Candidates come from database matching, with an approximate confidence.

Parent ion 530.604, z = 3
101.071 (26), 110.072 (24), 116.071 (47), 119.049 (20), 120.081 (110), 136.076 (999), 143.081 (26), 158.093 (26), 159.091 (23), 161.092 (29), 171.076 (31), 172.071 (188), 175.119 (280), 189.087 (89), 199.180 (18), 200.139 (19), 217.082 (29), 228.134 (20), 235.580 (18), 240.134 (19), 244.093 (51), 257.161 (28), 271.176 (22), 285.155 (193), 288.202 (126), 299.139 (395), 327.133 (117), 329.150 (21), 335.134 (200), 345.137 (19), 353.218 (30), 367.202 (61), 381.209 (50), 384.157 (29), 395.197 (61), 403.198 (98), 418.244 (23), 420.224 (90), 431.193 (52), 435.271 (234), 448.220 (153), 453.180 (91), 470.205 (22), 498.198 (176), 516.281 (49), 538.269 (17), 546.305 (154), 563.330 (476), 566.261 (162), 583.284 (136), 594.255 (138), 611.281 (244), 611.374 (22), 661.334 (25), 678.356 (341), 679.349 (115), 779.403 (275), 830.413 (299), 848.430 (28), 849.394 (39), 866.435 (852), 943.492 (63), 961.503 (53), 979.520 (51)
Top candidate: YYGNLLSTDQFLR
Probability: 99%
Molecular formula: C73H108N18O22
Calculated monoisotopic mass: 1588.7886 Da
Share of listed intensity explained: 81%
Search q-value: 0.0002
Organism: Aedes aegypti
Residues whose order the peaks leave open: none
Matched peaks: immonium Y 136.076; y7 866.435; y4 563.330; a2 299.139; y5 678.356; y1 175.119; y6 779.403; b5 611.281; y3 435.271; internal YGN 335.134; internal GNL 285.155; internal GN 172.071; b4 498.198; y4-NH3 546.305; internal YGNL 448.220; b5-NH3 594.255; a5 583.284; y2 288.202; b2 327.133; immonium F 120.081; internal ST 189.087; y8-H2O 961.503; internal DQ 244.093; y8 979.520; internal ST-H2O 171.076; internal ST-CO 161.092; b3 384.157; internal TD 217.082; y7-H2O 848.430; y1-NH3 158.093; immonium Q 101.071; y5-NH3 661.334; y3-NH3 418.244; a4 470.205; y2-NH3 271.176; internal NL 228.134; internal TDQ 345.137; internal NL-CO 200.139

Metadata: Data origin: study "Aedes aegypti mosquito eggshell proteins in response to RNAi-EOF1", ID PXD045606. The material is from Aedes aegypti aegypti. Sample conditions: material: eggshell from mature ovarian follicles; extract: 6 M guanidine hydrochloride extraction, gel band; time: 4 days after blood meal. Peptides were produced with trypsin as the protease. Instrument = Q Exactive Plus.